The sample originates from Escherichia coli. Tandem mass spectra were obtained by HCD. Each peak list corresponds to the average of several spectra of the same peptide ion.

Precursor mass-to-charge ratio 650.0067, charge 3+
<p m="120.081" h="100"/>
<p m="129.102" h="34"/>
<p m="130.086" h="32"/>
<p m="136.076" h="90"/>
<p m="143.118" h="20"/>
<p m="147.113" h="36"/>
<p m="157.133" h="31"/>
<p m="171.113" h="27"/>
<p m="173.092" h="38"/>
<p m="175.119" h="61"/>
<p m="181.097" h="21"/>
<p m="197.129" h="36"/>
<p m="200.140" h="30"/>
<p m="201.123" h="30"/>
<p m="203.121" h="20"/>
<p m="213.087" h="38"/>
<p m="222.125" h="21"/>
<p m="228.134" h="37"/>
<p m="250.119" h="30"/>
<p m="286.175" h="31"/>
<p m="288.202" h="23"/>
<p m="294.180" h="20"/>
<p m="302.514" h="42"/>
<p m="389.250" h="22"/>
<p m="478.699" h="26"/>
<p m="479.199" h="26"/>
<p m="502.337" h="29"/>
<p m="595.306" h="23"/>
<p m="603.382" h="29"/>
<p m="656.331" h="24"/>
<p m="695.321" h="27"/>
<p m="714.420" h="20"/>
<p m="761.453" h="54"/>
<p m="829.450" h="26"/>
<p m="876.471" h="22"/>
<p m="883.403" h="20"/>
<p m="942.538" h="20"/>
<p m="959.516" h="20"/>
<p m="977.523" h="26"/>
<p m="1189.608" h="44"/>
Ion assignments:
y(1) +R: 175.119
y(2) +L: 288.202
y(3) +T: 389.250
y(4) +L: 502.337
y(5) +T: 603.382
y(7) +GT: 761.453
y(8) +D: 876.471
y(9) +T: 977.523
y(11) +PD: 1189.608
y(11)^2+: 595.306
y(9)-H2O: 959.516
Best candidate: MSLVNITPDTDGTTLTLR
How sure: 0.99
PTMs: none | Monoisotopic mass: 1946.9983 Da | Explained intensity: 27% | Bond coverage: 9 of 17 | Order taken from the database: M1-T7, P8-D9, G12-T13